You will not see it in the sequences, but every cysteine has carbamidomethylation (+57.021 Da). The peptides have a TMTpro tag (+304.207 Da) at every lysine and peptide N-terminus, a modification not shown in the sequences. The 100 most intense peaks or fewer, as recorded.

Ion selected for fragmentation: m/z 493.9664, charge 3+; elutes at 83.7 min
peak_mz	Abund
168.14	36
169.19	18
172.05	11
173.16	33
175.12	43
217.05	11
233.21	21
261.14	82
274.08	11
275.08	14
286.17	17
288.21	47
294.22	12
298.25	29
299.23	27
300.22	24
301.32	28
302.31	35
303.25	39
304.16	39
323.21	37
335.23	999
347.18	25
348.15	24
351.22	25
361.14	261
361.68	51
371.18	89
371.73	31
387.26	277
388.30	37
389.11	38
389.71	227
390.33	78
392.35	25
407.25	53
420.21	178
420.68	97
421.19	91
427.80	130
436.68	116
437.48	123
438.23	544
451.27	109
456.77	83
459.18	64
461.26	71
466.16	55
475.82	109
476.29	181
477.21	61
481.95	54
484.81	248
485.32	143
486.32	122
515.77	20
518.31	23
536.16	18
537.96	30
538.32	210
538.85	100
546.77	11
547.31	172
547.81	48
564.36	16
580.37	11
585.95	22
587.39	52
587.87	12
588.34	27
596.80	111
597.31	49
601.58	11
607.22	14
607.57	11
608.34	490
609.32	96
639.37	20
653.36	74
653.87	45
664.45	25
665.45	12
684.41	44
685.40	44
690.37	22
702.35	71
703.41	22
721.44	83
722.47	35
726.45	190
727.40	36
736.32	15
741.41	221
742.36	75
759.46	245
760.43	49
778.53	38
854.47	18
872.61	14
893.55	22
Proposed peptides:
1. GVFIGDTVVLR [secure]
Modifications: only the fixed ones
Molecular formula: C62[13C]7H115N15[15N]2O18
Backbone bonds with an ion: 8 of 10
Protein: DNA ligase (ligA, A0A291QFV7)
Location: 375-385
Neutral mass: 1478.877 Da
Order not shown by the fragments: G1-V2, T7-V8
Fragment annotation:
ion	m/z
y1	175.12
y2	288.21
y3	387.26
y3 isotope	388.30
b5 2+	389.71
y8-H2O 2+	427.80
y8 2+	436.68
b6-H2O 2+	438.23
b2	461.26
b8-H2O 2+	538.32
b8 2+	547.31
y5	587.39
b9 2+	596.80
b3	608.34
b3 isotope	609.32
y6	702.35
b4	721.44
b4 isotope	722.47
y7	759.46
b5	778.53
b6	893.55

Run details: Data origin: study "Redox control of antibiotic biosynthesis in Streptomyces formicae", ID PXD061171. Biological source: Streptomyces formicae. Sample conditions: material: whole-cell biomass; medium: SFM agar; time: 5 days growth. Proteins were proteolysed with trypsin. The mass spectrometer used was Orbitrap Eclipse, with CID as the fragmentation method. Fragment m/z values are accurate only to about 0.5.